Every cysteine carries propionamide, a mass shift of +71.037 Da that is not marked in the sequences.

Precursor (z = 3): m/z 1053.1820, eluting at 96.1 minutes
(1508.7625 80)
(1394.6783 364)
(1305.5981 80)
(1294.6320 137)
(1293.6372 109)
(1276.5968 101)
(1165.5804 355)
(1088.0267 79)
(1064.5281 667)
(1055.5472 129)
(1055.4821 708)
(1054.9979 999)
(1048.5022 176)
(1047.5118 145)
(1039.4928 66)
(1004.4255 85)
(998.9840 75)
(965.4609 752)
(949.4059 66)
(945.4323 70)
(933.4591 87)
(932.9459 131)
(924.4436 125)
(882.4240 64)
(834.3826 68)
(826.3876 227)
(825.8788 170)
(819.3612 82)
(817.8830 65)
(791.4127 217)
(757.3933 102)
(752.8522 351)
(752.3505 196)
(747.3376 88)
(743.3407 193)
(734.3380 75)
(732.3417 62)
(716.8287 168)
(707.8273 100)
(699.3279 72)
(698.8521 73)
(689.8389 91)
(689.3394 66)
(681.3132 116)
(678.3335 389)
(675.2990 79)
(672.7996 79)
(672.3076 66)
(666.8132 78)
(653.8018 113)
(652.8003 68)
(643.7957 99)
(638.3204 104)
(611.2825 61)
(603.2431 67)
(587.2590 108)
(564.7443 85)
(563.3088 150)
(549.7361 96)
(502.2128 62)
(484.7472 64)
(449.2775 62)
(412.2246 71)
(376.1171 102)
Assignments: 563.31 (y5); 678.33 (y6); 791.41 (y7); 965.46 (y8); 1064.53 (y9); 1165.58 (y10); 1293.64 (y11); 1394.68 (y12); 502.21 (b8(2+)); 652.80 (b11(2+)); 681.31 (b12(2+)); 716.83 (b13(2+)); 752.35 (b14(2+)); 825.88 (b15(2+)); 882.42 (b16(2+)); 932.95 (b17(2+)); 1047.51 (b19(2+)); 1276.60 (y11-NH3); 638.32 (y11-H2O(2+)); 689.34 (y12-NH3(2+)); 587.26 (b10-H2O(2+)); 643.80 (b11-H2O(2+)); 672.31 (b12-H2O(2+)); 672.80 (b12-NH3(2+)); 707.83 (b13-H2O(2+)); 743.34 (b14-H2O(2+)); 924.44 (b17-NH3(2+)); 1088.03 (b20-H2O(2+)); 689.84 (y12-NH3(2+)+i); 752.85 (b14(2+)+i); 826.39 (b15(2+)+i); 1294.63 (y11+i)
Ranked matches:
1. GQFHEFQESTIGAAFLTQTVCLDDTTVK [confident]
Molecular formula: C139H213N35O47S
Theoretical neutral mass: 3156.5074 Da
Mass error: +5.3 ppm
Explained intensity: 59%
Bond coverage: 14 of 27
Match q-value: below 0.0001
Measured neutral mass: 3156.524 Da
Residues the ladder does not order: G1-E8, S9-I11, D24-K28

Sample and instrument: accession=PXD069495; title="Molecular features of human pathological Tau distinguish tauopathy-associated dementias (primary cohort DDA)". The sample was sourced from Homo sapiens. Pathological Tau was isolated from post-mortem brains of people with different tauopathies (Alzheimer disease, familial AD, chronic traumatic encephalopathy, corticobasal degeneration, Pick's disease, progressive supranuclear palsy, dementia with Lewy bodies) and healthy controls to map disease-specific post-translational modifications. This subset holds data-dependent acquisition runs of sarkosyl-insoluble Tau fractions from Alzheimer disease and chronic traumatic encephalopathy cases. The sample: material: cerebral cortex; clinical group: chronic traumatic encephalopathy; extract: sarkosyl-insoluble fraction. Proteolysis was carried out with trypsin. MS/MS acquired on timsTOF Pro.